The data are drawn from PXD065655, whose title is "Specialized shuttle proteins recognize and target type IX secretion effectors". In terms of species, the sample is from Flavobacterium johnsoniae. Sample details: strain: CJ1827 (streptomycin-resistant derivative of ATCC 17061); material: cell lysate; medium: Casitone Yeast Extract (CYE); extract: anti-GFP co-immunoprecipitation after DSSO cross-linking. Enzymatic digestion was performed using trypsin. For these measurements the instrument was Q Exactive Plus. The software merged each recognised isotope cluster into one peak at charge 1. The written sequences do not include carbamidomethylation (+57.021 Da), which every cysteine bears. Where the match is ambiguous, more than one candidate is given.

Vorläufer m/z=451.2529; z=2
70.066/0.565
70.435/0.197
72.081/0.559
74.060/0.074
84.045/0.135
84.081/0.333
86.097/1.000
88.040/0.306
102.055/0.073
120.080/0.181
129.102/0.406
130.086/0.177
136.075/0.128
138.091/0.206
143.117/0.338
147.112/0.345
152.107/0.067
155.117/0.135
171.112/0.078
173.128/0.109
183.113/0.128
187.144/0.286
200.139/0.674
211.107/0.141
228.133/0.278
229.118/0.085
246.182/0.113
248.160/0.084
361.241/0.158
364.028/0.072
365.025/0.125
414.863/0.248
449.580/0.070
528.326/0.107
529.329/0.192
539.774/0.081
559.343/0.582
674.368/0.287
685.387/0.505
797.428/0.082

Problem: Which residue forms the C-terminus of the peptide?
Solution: K, that is, lysine.

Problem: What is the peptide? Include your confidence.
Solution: NLDPTLTK 0.99

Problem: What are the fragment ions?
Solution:
| m/z | ion |
|---|---|
| 70.066 | imm P |
| 74.060 | imm T |
| 84.081 | imm K-NH3 |
| 86.097 | imm L/I |
| 88.040 | imm D |
| 129.102 | y1-H2O |
| 130.086 | y1-NH3 |
| 147.112 | y1 |
| 200.139 | a2 |
| 211.107 | b2-NH3 |
| 228.133 | b2 |
| 229.118 | internal LD |
| 248.160 | y2 |
| 361.241 | y3 |
| 559.343 | y5 |
| 674.368 | y6 |

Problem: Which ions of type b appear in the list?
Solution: b2.

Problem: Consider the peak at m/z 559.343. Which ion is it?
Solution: The annotation at m/z 559.343 is y5, which stands for the last 5 residues (PTLTK), charge 1+.